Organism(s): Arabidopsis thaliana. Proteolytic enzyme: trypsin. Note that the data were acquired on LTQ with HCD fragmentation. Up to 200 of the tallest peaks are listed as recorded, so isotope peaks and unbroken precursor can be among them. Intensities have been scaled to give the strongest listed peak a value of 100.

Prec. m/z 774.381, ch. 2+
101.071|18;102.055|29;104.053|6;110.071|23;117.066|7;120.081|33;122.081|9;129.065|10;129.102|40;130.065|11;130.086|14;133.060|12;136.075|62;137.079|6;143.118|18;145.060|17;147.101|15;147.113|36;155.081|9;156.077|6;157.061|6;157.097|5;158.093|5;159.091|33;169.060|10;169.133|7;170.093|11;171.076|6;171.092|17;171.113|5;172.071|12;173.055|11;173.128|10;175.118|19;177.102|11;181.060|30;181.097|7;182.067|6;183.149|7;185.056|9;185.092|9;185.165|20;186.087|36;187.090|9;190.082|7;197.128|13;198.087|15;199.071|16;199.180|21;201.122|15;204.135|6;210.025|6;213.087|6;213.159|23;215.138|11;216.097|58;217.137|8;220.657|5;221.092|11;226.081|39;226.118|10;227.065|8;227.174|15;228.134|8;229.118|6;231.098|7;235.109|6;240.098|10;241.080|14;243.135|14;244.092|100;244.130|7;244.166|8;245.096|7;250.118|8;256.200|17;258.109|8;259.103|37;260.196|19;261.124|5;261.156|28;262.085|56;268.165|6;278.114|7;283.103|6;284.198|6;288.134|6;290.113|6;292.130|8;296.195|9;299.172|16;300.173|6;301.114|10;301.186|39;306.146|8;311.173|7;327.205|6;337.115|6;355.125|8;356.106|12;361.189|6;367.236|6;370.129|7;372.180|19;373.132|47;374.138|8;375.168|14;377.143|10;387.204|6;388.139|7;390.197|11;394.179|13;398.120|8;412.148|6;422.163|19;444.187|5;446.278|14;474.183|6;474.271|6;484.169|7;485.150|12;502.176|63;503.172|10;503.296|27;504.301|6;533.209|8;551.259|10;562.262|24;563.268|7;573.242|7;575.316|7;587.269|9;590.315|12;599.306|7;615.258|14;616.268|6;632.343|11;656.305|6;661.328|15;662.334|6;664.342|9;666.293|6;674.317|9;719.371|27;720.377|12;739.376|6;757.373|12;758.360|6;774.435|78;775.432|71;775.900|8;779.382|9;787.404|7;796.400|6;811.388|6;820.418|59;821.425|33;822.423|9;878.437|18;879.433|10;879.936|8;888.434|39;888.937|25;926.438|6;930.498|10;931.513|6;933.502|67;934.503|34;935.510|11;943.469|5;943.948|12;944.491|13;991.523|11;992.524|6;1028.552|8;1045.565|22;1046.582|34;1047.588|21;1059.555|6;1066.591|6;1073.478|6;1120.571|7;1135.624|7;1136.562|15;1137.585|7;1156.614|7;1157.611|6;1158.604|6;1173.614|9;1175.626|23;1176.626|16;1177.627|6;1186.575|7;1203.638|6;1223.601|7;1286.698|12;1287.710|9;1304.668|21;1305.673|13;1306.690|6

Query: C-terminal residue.
K, that is, lysine.

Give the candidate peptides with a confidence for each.
NEEEIITSEGWLK
Confidence: 99%

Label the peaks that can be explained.
102.06 immonium E, 129.10 y1-H2O, 130.09 y1-NH3, 147.11 y1, 159.09 immonium W, 216.10 a2, 226.08 b2-H2O, 227.07 b2-NH3, 244.09 b2, 245.10 b2 13C, 260.20 y2, 355.13 b3-H2O, 356.11 b3-NH3, 373.13 b3, 374.14 b3 13C, 446.28 y3, 474.18 a4, 484.17 b4-H2O, 485.15 b4-NH3, 502.18 b4, 503.30 y4, 504.30 y4 13C, 587.27 a5, 615.26 b5, 632.34 y5, 719.37 y6, 720.38 y6 13C, 811.39 b7-H2O, 820.42 y7, 821.43 y7 13C, 822.42 y7 13C2, 933.50 y8, 934.50 y8 13C, 935.51 y8 13C2, 1046.58 y9, 1047.59 y9 13C, 1175.63 y10, 1176.63 y10 13C, 1177.63 y10 13C2, 1304.67 y11, 1305.67 y11 13C

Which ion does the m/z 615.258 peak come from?
The peak at m/z 615.258 is b5: the first 5 residues (NEEEI), charge 1+.

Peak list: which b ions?
b2, b3, b4 and b5.

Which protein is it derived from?
4-coumarate--CoA ligase-like 8 (4CLL8, Q84P26), residues 415 to 427 (not unique: other genes encoding it, 5).

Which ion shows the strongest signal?
The identity of the m/z 244.092 peak is b2: the first 2 residues (NE), charge 1+.